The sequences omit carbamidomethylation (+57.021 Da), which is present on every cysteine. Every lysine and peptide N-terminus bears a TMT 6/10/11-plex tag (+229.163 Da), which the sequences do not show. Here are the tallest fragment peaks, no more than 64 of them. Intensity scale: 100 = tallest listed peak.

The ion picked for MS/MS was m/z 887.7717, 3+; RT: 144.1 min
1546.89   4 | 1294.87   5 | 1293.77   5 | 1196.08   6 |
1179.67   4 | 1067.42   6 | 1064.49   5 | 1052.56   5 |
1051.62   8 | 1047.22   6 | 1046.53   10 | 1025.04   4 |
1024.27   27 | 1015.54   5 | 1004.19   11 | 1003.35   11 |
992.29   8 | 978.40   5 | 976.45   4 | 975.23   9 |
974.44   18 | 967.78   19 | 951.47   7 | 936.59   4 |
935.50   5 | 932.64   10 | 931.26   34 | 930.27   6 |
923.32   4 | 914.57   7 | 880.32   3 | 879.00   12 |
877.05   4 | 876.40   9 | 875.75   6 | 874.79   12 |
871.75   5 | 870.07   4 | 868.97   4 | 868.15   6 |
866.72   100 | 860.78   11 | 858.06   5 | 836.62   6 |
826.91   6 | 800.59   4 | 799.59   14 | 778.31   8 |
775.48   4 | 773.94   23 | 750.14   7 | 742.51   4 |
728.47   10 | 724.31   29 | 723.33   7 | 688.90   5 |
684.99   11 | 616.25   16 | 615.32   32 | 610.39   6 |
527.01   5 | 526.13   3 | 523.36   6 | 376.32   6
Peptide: SVMM(ox)WALNDSTEHDALPFVPR 0.50; else SVM(ox)MWALNDSTEHDALPFVPR 0.50
Positional isomers that this scan does not fully resolve.
Protein match: Guanine nucleotide-binding protein (PAPYR_234, A0ABQ8UVT2) | Precursor neutral mass: 2660.293 Da
Fragment annotation (top candidate):
mz,ion
615.32,y5
616.25,y5 isotope
684.99,y12^2
728.47,y6
742.51,y13^2
799.59,y7 or y14^2
874.79,b13^2
914.57,y8
951.47,b6
967.78,b15^2
1024.27,b16^2
1046.53,b7-18
1051.62,y9
1052.56,y9 isotope
1064.49,b7
1293.77,b9

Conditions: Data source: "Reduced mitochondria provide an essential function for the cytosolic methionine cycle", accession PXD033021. The sample was sourced from Paratrimastix pyriformis. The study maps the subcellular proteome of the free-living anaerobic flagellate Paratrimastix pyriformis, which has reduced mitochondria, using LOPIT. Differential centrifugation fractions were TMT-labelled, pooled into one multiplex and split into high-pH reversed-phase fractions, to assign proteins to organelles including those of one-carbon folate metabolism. The sample: material: cells; tmt channels: differential centrifugation subcellular fractions (LOPIT). The peptides result from digestion with trypsin. Setup: Orbitrap Fusion, CID. The fragment scans are low resolution (about ±0.5 m/z).